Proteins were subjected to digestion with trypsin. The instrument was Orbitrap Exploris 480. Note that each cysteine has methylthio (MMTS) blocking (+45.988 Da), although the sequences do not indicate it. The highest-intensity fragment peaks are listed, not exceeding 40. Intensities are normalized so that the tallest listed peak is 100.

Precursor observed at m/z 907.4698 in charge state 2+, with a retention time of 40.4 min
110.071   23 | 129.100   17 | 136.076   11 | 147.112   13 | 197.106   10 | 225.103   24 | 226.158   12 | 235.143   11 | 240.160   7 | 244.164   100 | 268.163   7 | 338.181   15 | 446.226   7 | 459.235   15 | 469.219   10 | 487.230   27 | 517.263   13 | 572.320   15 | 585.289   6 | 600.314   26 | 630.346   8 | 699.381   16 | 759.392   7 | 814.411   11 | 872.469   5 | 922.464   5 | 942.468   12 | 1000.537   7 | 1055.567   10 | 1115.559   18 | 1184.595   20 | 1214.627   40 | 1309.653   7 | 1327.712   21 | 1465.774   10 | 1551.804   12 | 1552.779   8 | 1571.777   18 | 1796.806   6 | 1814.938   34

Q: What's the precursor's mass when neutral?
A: Evaluating 2 × (m/z − 1.00728) gives 1812.925 Da.

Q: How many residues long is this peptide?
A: 16 residues.

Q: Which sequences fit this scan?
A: YVSHIVDQLEIASDPK
Match probability: 99%

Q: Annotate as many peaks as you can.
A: 147.11 -> y1; 244.16 -> y2; 446.23 -> y4; 517.26 -> y5; 630.35 -> y6; 759.39 -> y7; 872.47 -> y8; 1000.54 -> y9; 1115.56 -> y10; 1214.63 -> y11; 1327.71 -> y12; 1551.80 -> y14; 487.23 -> b4; 600.31 -> b5; 699.38 -> b6; 814.41 -> b7; 942.47 -> b8; 1184.60 -> b10; 469.22 -> b4-H2O; 235.14 -> a2; 459.24 -> a4; 572.32 -> a5; 338.18 -> int(SHI); 110.07 -> H immonium; 136.08 -> Y immonium

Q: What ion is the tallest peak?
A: Peak m/z 244.164 -> y2: the last 2 residues (PK), charge 1+.

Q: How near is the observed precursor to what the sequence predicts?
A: The error is -0.4 ppm relative to the theoretical m/z of 907.4702.